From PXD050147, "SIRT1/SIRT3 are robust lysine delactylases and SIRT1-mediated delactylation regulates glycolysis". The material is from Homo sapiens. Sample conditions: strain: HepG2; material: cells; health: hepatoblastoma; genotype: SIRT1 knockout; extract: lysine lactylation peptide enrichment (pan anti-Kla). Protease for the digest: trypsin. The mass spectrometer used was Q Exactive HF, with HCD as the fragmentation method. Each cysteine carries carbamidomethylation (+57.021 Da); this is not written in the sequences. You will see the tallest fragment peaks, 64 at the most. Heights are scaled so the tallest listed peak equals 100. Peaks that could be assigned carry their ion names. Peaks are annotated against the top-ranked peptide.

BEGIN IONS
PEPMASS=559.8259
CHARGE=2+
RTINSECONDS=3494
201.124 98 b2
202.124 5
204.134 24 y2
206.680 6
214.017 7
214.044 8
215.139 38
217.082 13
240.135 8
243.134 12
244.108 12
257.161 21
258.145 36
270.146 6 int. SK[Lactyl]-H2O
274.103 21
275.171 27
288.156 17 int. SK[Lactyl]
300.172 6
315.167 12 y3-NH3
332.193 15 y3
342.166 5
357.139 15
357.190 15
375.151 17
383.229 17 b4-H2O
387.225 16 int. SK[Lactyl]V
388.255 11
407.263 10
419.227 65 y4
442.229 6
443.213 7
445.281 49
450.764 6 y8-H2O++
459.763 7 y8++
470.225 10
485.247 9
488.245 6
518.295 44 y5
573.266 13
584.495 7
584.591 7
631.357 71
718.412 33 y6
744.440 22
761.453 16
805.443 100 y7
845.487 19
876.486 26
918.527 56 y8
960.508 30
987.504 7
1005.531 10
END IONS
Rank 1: SLLSK[Lactyl]VSQGK (prob. 0.90)
Formula: C48H87N13O17 | Explained intensity: 46% | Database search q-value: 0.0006 | Protein: DNA repair protein complementing XP-C cells (XPC, Q01831) | Protein's organism: Homo sapiens